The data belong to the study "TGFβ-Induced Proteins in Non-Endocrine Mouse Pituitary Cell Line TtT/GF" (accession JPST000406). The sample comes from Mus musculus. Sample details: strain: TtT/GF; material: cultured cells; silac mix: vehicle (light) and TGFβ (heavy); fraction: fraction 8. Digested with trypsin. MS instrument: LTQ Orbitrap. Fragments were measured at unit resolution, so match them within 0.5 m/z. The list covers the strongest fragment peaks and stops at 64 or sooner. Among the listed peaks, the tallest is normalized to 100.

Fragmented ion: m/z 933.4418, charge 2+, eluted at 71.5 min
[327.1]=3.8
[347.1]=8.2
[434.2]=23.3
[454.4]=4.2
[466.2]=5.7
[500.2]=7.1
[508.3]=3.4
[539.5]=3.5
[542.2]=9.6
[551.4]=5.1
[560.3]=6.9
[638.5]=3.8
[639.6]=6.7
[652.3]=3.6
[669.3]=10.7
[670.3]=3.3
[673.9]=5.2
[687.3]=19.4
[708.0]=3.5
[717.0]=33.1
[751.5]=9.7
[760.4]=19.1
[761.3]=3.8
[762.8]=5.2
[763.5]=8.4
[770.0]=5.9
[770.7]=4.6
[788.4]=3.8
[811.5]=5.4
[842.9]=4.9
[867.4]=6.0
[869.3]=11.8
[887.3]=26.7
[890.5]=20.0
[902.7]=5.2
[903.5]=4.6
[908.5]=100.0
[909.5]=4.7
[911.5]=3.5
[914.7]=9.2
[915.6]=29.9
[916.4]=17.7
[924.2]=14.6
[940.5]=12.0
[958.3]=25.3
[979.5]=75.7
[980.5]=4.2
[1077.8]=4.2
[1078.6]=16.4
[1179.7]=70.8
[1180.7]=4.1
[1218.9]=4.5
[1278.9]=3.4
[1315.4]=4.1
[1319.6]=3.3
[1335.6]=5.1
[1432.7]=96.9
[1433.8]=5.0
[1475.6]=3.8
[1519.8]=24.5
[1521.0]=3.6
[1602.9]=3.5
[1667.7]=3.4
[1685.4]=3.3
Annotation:
- 551.4: y(4)
- 811.5: y(6) +EM
- 908.5: y(7) +P
- 979.5: y(8) +A
- 1078.6: y(9) +V
- 1179.7: y(10) +T
- 1335.6: y(12) +GV
- 1432.7: y(13) +P
- 717.0: y(13)^2
- 1519.8: y(14) +S
- 347.1: b(2) +C[Carbamidomethyl]W
- 434.2: b(3) +S
- 687.3: b(6) +PGV
- 788.4: b(7) +T
- 1475.6: b(13)
- 890.5: y(7)-H2O
- 751.5: y(14)-H2O^2
- 669.3: b(6)-H2O
- 869.3: b(8)-H2O
- 940.5: b(9)-H2O
- 1667.7: b(15)-H2O
- 560.3: a(5)
- 760.4: a(7) or y(14)^2
- 924.2: precursor-H2O^2
- 909.5: y(7) M+1
- 980.5: y(8) M+1
- 1180.7: y(10) M+1
- 1433.8: y(13) M+1
ID: C[Carbamidomethyl]WSPGVTVAPEMC[Carbamidomethyl]PIR[Label:13C(6)] (0.99)
Explained intensity: 71%; Backbone bonds with an ion: 10 of 15; Protein: Fibrillin-1 (Fbn1, Q61554); Protein positions: 365-380; Organism: Mus musculus; Measured neutral mass: 1864.869 Da